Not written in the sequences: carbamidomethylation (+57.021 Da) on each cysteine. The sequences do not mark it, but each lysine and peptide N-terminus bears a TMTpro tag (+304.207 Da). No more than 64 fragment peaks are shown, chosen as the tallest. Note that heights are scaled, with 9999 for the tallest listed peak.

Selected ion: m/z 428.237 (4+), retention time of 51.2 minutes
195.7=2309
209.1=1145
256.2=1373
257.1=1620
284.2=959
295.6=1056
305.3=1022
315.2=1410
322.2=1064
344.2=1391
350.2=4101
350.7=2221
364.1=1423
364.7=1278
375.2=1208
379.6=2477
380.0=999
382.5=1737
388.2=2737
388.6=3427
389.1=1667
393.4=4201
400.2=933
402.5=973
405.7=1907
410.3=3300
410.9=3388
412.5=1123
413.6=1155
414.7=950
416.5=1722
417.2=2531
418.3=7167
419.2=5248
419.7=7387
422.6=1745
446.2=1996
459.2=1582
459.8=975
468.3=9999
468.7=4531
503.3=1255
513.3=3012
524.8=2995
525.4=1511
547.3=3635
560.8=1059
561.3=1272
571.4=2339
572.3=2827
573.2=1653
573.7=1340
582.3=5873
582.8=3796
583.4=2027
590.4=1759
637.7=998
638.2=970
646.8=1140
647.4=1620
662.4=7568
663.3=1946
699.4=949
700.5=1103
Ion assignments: 375.2 [y(3)], 446.2 [y(4)], 503.3 [y(5)], 590.4 [y(6)], 295.6 [y(6)++], 468.3 [y(9)++], 524.8 [y(10)++], 350.2 [y(10)+++], 582.3 [y(11)++], 388.6 [y(11)+++], 646.8 [y(12)++], 418.3 [b(1)], 547.3 [b(2)], 662.4 [b(3)], 560.8 [b(7)++], 663.3 [b(3) isotope]
Ranked matches:
- IEDLAHHSGATVR: 99%
Formula: C67[13C]7H121N21[15N]2O23 | Calculated mass: 1708.9181 Da | Share of listed intensity explained: 37% | Cleavages seen: 8 of 12 | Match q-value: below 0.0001 | Observed mass: 1708.919 Da

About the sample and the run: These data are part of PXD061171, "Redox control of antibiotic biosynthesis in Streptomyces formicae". Sample from Streptomyces formicae. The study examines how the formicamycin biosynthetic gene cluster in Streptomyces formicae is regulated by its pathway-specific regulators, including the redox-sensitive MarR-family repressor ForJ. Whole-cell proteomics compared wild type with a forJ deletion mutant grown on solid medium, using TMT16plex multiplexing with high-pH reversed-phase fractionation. Sample conditions: material: whole-cell biomass; medium: SFM agar; time: 5 days growth. Enzyme: trypsin. Instrument: Orbitrap Eclipse; fragmentation: CID. MS2 resolution: low (0.5 m/z tolerance).